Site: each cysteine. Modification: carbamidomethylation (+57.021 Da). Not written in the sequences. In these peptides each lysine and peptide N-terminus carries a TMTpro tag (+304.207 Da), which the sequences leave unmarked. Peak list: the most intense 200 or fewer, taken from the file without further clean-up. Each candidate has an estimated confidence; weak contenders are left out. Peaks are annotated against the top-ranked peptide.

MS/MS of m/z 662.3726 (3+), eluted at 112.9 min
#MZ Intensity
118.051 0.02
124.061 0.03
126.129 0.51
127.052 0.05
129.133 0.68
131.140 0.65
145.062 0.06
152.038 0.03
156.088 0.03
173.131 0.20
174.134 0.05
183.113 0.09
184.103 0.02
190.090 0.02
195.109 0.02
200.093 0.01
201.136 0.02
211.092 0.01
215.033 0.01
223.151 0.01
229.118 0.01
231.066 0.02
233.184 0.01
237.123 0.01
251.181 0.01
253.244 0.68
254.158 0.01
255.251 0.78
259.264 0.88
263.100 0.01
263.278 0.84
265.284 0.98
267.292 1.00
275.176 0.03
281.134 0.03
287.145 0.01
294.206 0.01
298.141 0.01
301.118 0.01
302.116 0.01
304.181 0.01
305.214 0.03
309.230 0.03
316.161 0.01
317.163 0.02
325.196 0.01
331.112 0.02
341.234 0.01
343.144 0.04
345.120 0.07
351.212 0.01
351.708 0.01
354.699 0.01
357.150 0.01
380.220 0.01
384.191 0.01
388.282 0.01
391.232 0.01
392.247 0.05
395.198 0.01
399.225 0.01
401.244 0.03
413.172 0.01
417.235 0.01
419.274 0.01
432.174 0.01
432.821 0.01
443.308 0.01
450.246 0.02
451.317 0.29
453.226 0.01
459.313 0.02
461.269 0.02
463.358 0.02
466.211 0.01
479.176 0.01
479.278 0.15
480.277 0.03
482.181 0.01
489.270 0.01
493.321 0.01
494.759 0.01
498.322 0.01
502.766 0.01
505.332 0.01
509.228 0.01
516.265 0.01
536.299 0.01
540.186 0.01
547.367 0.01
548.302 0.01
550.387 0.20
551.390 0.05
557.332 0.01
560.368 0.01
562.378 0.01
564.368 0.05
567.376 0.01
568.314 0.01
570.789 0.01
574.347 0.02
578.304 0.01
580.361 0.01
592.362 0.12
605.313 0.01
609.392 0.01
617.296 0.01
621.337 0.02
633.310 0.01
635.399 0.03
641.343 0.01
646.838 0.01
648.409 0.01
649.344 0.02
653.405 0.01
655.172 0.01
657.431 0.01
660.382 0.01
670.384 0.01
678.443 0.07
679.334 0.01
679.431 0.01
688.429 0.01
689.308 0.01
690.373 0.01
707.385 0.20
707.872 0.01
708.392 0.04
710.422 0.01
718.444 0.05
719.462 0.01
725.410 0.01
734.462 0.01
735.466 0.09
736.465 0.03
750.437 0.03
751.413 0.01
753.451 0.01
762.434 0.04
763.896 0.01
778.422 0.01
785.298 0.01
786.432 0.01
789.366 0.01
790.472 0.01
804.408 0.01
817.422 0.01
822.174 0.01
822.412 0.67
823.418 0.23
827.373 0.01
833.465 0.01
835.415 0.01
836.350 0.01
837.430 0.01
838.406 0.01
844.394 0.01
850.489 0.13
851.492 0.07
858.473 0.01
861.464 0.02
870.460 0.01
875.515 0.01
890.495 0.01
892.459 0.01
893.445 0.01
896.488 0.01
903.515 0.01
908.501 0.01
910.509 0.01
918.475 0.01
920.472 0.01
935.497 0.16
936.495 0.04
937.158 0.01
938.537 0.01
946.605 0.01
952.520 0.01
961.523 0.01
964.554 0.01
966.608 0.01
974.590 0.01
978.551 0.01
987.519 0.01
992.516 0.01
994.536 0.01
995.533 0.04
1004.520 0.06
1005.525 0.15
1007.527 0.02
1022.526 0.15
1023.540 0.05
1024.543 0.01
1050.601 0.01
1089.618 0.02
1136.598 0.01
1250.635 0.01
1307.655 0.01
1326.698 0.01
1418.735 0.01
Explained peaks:
451.317 y1
550.387 y2
678.443 y3
735.466 y4
850.489 y5
1050.601 y7
392.247 b1
479.278 b2
592.362 b3
707.385 b4
822.412 b5
935.497 b6
1022.526 b7
1250.635 b9
1307.655 b10
718.444 y4-NH3
833.465 y5-NH3
417.235 y5-NH3++
461.269 b2-H2O
574.347 b3-H2O
804.408 b5-H2O
1004.520 b7-H2O
564.368 a3
994.536 a7
305.214 cleaved tag
126.129 tag reporter
129.133 tag reporter
131.140 tag reporter
480.277 b2 isotope
551.390 y2 isotope
708.392 b4 isotope
736.465 y4 isotope
823.418 b5 isotope
851.492 y5 isotope
936.495 b6 isotope
Shortlist:
#1 SSLDDLSIDGQVK: 99%
Modified residues: only the fixed ones
Error: -0.7 ppm
Bond coverage: 12 of 12
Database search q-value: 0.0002

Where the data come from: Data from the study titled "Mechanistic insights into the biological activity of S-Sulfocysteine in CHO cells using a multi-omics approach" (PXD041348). The sample was sourced from Cricetulus griseus. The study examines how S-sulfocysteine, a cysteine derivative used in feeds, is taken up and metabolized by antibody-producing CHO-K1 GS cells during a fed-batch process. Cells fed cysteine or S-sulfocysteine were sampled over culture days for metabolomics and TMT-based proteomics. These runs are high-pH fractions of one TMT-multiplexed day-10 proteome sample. The sample: run type: fraction series; strain: CHO-K1 GS; material: cells; extract: tryptic peptides, high pH reversed-phase fraction; fraction: fraction 2. For digestion, trypsin was used. The instrument in this experiment was timsTOF Pro.